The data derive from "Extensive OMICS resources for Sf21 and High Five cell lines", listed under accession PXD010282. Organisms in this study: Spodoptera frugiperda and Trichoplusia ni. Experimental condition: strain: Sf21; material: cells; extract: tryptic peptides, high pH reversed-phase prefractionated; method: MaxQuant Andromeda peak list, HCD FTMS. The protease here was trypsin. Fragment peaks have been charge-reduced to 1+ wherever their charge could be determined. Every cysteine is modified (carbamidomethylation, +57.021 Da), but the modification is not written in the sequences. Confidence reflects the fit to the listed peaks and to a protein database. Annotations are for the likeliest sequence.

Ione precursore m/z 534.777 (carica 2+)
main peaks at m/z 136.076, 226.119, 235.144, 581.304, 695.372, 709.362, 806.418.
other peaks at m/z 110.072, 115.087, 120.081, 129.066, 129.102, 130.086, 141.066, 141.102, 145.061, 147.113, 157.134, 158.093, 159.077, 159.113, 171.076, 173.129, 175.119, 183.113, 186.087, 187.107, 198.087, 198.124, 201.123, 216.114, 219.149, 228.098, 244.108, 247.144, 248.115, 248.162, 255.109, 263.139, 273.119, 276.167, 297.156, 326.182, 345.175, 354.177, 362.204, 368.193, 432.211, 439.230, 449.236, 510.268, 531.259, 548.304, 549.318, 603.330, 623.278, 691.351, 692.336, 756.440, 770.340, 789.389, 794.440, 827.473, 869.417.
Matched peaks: y1 +R at 175.119 | y2 +T at 276.167 | y3 +Y at 439.230 | y4 +A at 510.268 | y5 +A at 581.304 | y6 +Q at 709.362 | y7 +P at 806.418 | b2 +VY at 263.139 | y1-NH3 at 158.093 | y6-H2O at 691.351 | y6-NH3 at 692.336 | y7-NH3 at 789.389 | a2 at 235.144 | internal-PQ-CO at 198.124 | internal-PQ at 226.119 | internal-PQA at 297.156 | internal-PQAA at 368.193 | internal-PQAAY at 531.259 | Y immonium at 136.076
Rank 1: VYPQAAYTR 99%
Mods: none
Calculated mass: 1067.5400 Da
Share of listed intensity explained: 56%
Bonds covered: 7 of 8
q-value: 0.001
Measured neutral mass: 1067.539 Da
Order taken from the database: V1-Y2